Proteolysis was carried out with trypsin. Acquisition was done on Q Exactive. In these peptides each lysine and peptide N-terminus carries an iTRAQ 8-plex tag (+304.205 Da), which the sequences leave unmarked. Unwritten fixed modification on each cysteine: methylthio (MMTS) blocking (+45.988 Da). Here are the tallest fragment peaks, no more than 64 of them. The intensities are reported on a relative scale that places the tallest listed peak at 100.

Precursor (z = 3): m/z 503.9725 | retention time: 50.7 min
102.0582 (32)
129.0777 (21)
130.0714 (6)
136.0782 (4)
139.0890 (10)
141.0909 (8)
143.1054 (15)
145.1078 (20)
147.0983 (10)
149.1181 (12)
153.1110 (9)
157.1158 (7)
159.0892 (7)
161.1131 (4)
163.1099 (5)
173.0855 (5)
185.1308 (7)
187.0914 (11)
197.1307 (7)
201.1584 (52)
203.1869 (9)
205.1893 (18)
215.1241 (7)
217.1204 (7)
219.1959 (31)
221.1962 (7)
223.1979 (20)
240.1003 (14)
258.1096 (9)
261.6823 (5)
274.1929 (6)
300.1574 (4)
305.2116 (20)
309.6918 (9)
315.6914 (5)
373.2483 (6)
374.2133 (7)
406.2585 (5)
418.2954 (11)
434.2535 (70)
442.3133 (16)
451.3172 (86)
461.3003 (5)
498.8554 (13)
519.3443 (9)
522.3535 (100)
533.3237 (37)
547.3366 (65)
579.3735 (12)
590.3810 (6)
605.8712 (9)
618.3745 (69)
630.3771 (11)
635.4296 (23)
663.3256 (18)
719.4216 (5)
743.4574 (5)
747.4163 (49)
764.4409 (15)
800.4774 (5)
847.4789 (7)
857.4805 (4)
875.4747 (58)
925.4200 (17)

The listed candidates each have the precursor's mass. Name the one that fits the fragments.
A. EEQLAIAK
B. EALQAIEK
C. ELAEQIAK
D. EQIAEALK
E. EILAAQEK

ELAEQIAK, listed as C. The b and y ions that match come to 6 for A, 3 for B, 8 for C, 4 for D and 3 for E.

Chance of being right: 0.99
Peak labels:
int EQ	258.1096
y2^2+	261.6823
cleaved tag	305.2116
a1	406.2585
b1	434.2535
y1	451.3172
a2	519.3443
y2	522.3535
b2	547.3366
a3	590.3810
b3	618.3745
a4	719.4216
b4	747.4163
a5	847.4789
b5	875.4747